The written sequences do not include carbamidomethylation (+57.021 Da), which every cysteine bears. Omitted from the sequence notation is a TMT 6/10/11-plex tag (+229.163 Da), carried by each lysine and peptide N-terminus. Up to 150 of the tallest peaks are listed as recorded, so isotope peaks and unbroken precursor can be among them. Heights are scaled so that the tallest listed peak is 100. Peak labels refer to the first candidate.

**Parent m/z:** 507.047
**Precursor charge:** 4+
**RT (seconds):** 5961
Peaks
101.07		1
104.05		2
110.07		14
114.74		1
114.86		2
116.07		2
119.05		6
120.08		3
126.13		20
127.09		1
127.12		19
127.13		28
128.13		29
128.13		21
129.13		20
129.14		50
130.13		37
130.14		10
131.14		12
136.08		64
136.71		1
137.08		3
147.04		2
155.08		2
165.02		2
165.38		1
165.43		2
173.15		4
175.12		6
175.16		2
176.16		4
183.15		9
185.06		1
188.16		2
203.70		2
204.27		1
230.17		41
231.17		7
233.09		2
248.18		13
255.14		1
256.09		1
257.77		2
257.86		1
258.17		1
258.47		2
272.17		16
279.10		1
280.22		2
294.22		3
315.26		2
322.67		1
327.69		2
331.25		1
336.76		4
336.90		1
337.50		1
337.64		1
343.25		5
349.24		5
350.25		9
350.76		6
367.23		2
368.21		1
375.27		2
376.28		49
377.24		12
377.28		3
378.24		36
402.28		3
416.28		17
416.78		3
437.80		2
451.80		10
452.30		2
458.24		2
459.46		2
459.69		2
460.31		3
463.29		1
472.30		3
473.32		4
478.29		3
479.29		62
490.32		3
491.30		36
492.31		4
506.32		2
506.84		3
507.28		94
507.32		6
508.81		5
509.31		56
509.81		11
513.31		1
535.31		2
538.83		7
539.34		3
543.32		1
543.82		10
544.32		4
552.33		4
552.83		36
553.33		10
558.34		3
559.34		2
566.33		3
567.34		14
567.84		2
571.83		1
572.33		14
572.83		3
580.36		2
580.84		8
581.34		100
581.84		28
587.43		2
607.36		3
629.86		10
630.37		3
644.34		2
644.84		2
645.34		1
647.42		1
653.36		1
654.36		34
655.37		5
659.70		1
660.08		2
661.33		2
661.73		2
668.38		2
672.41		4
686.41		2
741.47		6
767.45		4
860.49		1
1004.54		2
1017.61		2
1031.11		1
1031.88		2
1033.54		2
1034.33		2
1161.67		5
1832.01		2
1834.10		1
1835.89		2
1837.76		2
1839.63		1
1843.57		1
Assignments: y1+ (376.28), y2+ (491.30), y3+ (654.36), y3++ (327.69), y4+ (767.45), b1+ (587.43), b1++ (294.22), b2++ (350.76), b3++ (416.28), b4++ (451.80), b5+ (1017.61), b5++ (509.31), b6++ (552.83), b7+ (1161.67), b7++ (581.34), b8++ (629.86), b9++ (686.41), b6-H2O++ (543.82), b7-H2O++ (572.33), internal-GP-CO (127.09), internal-GP (155.08), internal-YD (279.10), imm M (104.05), imm Y (136.08), tag ion (230.17), reporter ion (126.13), reporter ion (127.12), reporter ion (127.13), reporter ion (128.13), reporter ion (128.13), reporter ion (129.13), reporter ion (129.14), reporter ion (130.13), reporter ion (130.14), reporter ion (131.14), imm Y isotope (137.08), tag ion isotope (231.17), y1+ isotope (377.28), b3++ isotope (416.78), b4++ isotope (452.30), y2+ isotope (492.31), b5++ isotope (509.81), b6-H2O++ isotope (544.32), b6++ isotope (553.33), b7-H2O++ isotope (572.83), b7++ isotope (581.84), b8++ isotope (630.37), y3+ isotope (655.37)
Putative IDs: {"KIMADSGPIYDK": "firm, 99%"}
Mods: only the fixed ones
Formula: C83[13C]12H156N17[15N]3O25S
Explained intensity: 63%
Cleavages seen: 11 of 11
Protein: Thrombospondin-1 (Thbs1, P35441)
Residues: 1130-1141

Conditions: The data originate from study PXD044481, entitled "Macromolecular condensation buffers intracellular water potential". In terms of species, the sample is from Mus musculus. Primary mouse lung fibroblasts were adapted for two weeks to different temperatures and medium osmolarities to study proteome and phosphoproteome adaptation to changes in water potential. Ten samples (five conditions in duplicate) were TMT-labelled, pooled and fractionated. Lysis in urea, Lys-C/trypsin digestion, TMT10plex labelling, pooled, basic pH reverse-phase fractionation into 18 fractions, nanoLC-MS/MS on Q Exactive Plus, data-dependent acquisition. Recorded for this sample: material: primary lung fibroblasts; tmt channels: control, hypoosmotic, hyperosmotic, low temperature, high temperature (duplicates) mixed in one run. Enzyme used for proteolysis: trypsin. Fragmentation by HCD.